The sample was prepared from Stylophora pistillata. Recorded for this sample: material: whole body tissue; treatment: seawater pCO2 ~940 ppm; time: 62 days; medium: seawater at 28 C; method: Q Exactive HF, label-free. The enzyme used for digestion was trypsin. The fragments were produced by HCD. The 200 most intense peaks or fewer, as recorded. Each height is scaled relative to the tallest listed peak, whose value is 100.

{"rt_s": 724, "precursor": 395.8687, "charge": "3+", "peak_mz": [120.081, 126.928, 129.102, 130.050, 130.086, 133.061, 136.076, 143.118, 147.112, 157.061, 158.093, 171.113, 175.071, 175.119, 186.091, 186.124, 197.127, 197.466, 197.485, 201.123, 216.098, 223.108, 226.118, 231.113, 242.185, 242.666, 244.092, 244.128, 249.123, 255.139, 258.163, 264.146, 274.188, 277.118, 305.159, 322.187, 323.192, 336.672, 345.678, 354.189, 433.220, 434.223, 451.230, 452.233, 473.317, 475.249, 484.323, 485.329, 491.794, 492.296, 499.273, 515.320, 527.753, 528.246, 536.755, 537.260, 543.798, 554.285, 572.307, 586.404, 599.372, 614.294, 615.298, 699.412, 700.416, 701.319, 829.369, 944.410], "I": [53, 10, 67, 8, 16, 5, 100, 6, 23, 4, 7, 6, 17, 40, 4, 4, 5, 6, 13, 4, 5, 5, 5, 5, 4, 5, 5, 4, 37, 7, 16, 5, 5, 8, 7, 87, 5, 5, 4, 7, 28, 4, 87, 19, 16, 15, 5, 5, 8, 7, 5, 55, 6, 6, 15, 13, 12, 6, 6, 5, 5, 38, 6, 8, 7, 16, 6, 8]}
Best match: LKDQSYEFR
Confidence: 99%
Mods: none
Monoisotopic mass: 1184.5826 Da
Mass error: +1.4 ppm
Matched intensity: 60%
Cleavages seen: 7 of 8
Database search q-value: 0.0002
From protein: Hypoxia up-regulated protein 1 (Hyou1, A0A2B4SVS9)
Taxon: Stylophora pistillata
Neutral mass: 1184.584 Da
Stretches of unproven order: D3-Q4
Peak annotations: y(1) +R (175.119), y(2) +F (322.187), y(3) +E (451.230), y(3)++ (226.118), y(4) +Y (614.294), y(5) +S (701.319), y(7) +DQ (944.410), y(8)++ +K (536.755), b(2) +LK (242.185), b(5) +DQS (572.307), y(1)-NH3 (158.093), y(2)-NH3 (305.159), y(3)-H2O (433.220), y(8)-H2O++ (527.753), y(8)-NH3++ (528.246), b(5)-H2O (554.285), internal-QS (216.098), internal-DQ (244.092), internal-KD (244.128), internal-EF-CO (249.123), internal-EF (277.118), imm. F (120.081), imm. Y (136.076), y(2) isotope (323.192), y(3)-H2O isotope (434.223), y(3) isotope (452.233), y(8)++ isotope (537.260), y(4) isotope (615.298)